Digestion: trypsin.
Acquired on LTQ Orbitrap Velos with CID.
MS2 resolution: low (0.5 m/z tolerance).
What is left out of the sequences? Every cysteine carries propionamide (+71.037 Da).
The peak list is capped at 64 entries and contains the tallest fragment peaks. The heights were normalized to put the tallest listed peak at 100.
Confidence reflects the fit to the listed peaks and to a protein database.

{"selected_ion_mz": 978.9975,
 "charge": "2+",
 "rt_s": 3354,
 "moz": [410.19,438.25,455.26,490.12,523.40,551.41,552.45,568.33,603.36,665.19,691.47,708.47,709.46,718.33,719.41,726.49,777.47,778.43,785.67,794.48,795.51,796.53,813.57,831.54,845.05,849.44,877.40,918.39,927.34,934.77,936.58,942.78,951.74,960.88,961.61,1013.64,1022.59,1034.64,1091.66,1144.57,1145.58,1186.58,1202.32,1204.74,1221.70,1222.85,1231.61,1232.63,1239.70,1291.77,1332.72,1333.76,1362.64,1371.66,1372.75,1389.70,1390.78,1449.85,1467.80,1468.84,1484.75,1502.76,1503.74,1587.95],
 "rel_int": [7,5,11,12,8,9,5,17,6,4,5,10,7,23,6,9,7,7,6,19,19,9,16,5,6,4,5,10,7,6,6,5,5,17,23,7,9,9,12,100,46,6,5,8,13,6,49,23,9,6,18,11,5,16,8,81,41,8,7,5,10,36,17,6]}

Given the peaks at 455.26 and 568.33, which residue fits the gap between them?
The spacing of 113.07 matches leucine or isoleucine (L/I), whose residue mass is 113.08.

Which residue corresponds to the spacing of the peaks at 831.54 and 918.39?
The gap is 86.85, which matches serine (S), residue mass 87.03.

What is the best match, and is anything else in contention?
AGVNIIGTSPESIDIAEDR
Match confidence: 0.99

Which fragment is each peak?
mz,ion
490.12,y4+
603.36,y5+
718.33,y6+
831.54,y7+
918.39,y8+
1144.57,y10+
1231.61,y11+
1332.72,y12+
1389.70,y13+
1502.76,y14+
455.26,b5+
568.33,b6+
726.49,b8+
1239.70,b13+
1467.80,b15+
1371.66,y13-H2O+
1484.75,y14-H2O+
438.25,b5-NH3+
551.41,b6-NH3+
708.47,b8-H2O+
795.51,b9-H2O+
1022.59,b11-NH3+
1221.70,b13-H2O+
1449.85,b15-H2O+
719.41,y6+ 13C
796.53,b9-H2O+ 13C
1145.58,y10+ 13C
1222.85,b13-H2O+ 13C
1232.63,y11+ 13C
1333.76,y12+ 13C
1372.75,y13-H2O+ 13C
1390.78,y13+ 13C
1468.84,b15+ 13C
1503.74,y14+ 13C

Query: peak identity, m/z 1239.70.
The ion observed at m/z 1239.70 is b13+. It represents the first 13 residues (AGVNIIGTSPESI), charge 1+.